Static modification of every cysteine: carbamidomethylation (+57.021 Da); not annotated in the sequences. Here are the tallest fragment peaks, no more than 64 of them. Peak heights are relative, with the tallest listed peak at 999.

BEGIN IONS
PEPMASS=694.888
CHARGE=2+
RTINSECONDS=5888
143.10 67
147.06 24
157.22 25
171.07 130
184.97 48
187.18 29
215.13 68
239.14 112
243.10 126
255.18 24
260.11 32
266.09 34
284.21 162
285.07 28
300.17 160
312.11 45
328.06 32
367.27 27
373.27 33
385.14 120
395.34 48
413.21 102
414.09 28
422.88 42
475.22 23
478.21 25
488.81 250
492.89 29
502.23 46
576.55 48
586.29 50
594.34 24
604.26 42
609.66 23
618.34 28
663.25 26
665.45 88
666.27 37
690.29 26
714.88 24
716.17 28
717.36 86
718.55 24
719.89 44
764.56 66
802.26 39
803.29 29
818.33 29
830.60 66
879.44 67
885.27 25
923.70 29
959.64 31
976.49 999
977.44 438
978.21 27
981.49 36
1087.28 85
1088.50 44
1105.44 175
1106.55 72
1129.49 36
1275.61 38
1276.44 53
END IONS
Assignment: LGLEPDVYELLK (very high, 99%)
Formula: C65H105N13O20 | Calculated monoisotopic mass: 1387.7599 Da | Intensity explained: 66% | Protein's organism: Filifactor alocis | Residues whose order the peaks leave open: none
Marked peaks:
147.06: y1
260.11: y2
373.27: y3
502.23: y4
665.45: y5
764.56: y6
879.44: y7
976.49: y8
488.81: y8 2+
1105.44: y9
1275.61: y11
171.07: b2
284.21: b3
413.21: b4
1129.49: b10
243.10: y2-NH3
266.09: b3-H2O
395.34: b4-H2O
143.10: a2
385.14: a4
414.09: b4 M+1
666.27: y5 M+1
977.44: y8 M+1
1106.55: y9 M+1

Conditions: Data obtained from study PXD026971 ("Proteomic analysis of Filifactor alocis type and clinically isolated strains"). The sample was prepared from Filifactor alocis. Sample details: material: cells; medium: fastidious anaerobe agar; time: 3 days; extract: tryptic digest (PreOmics iST). The enzyme used for digestion was trypsin. Instrument = Orbitrap Fusion; fragmentation = HCD. Expect fragment mass errors of up to 0.5 m/z.